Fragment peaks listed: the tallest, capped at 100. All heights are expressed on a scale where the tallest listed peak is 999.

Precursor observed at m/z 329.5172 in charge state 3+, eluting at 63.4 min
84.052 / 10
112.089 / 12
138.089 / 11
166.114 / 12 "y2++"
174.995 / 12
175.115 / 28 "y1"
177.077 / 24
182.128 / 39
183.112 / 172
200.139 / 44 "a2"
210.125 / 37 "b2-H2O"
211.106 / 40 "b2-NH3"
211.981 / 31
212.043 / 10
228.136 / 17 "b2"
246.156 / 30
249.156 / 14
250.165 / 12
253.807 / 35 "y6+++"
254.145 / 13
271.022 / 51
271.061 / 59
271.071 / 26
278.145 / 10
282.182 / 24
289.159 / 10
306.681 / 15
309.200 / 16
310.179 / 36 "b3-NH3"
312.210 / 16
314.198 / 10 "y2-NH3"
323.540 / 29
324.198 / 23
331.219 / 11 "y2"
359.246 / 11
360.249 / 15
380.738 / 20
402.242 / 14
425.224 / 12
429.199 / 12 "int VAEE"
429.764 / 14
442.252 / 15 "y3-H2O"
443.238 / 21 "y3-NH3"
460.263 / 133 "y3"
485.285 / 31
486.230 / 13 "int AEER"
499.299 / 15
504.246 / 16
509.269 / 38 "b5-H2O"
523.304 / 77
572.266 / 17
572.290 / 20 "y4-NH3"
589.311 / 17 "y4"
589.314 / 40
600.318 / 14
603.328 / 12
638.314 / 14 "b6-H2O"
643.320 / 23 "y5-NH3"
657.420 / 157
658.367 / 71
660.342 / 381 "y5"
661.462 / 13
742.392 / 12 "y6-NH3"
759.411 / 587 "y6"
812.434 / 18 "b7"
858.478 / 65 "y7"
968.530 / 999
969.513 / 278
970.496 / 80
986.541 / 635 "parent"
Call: QVVAEERR, secure, 99%
Mods: none; Chemical formula: C40H71N15O14; Intensity explained: 47%; Bonds covered: 7 of 7; Measured neutral mass: 985.530 Da

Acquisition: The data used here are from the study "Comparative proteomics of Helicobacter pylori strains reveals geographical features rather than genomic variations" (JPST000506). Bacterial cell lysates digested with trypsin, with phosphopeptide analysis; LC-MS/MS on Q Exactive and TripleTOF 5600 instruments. Experimental condition: organism: Helicobacter pylori. Digestion of the proteins employed trypsin.